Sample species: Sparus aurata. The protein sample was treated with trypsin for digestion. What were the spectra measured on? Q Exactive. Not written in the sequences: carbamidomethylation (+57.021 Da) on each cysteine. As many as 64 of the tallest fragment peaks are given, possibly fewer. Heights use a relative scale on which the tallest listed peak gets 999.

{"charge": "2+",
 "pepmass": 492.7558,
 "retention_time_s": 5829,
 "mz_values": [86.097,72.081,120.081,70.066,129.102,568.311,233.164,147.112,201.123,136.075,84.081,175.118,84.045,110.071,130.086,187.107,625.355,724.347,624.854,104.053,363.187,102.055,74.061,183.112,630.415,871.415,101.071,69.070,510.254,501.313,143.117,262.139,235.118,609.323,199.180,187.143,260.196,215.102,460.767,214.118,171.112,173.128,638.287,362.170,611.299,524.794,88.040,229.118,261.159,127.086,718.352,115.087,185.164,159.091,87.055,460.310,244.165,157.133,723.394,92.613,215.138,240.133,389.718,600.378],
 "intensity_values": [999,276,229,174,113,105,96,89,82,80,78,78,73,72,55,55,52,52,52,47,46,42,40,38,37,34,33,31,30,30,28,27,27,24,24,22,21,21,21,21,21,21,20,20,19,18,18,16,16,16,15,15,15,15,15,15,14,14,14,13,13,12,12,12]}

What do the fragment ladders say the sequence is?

A neutral mass of 983.497 Da follows from the precursor at m/z 492.7558 with charge 2+.

y ladder as read from the C-terminus, with water plus a proton (19.018) as the base:
y1 147.112: +128.094 = K
y2 262.139: +115.027 = D
y3 363.187: +101.048 = T
y4 510.254: +147.067 = F
y5 609.323: +99.069 = V
y6 724.347: +115.024 = D
y7 871.415: +147.068 = F
From the last y ion to the whole peptide (MH+): 113.09 = L/I

The spectrum is assigned to IFDVFTDK, calculated mass 983.496 Da. The steps do not tell L from I, so the letters chosen there are not shown by the ladders.

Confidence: 0.99
Assignments: {"y1": 147.112, "y2": 262.139, "y3": 363.187, "y4": 510.254, "y5": 609.323, "y6": 724.347, "y7": 871.415, "b2": 261.159, "y1-H2O": 129.102, "y1-NH3": 130.086, "a2": 233.164, "int(DV-CO)": 187.107, "int(DV)": 215.102, "int(FDV)": 362.170, "imm V": 72.081, "imm T": 74.061, "imm K-NH3": 84.081, "imm L/I": 86.097, "imm D": 88.040, "imm F": 120.081}